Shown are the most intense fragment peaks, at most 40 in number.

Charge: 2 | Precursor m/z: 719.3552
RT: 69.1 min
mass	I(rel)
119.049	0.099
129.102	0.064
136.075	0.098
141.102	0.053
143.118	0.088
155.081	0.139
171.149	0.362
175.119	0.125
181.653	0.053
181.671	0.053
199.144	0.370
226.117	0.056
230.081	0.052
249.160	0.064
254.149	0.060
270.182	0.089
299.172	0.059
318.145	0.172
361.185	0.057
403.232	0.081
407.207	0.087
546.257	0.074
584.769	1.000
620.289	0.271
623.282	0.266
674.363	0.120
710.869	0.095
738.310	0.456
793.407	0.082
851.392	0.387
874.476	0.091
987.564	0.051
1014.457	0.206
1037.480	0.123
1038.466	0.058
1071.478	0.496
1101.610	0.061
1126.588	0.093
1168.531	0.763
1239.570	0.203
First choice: VVAPGYIDTDMTR
Certainty: 99%
Alternatives: nothing close
PTMs: none
Elemental formula: C62H100N16O21S
Share of listed intensity explained: 78%
Backbone bonds with an ion: 9 of 12
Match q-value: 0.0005
Source protein: 3-oxoacyl-[acyl-carrier-protein] reductase MabA (mabA, P9WGT3)
Location: 180-192
Protein's organism: Mycobacterium tuberculosis
Interpreted peaks:
mz,ion
584.77,y10++
1168.53,y10+
1071.48,y9+
738.31,y6+
851.39,y7+
199.14,b2+
171.15,a2+
620.29,y11++
623.28,y5+
1014.46,y8+
1239.57,y11+
318.15,internal-PGY
155.08,internal-PG
175.12,y1+
136.08,imm(Y)
270.18,b3+
407.21,y3+
546.26,internal-PGYID
226.12,internal-APG

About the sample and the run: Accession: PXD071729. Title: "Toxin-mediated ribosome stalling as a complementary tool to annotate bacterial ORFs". The sample derives from Mycobacterium tuberculosis H37Rv. The proteins had been digested by trypsin. Mass spectrometer: Orbitrap Eclipse.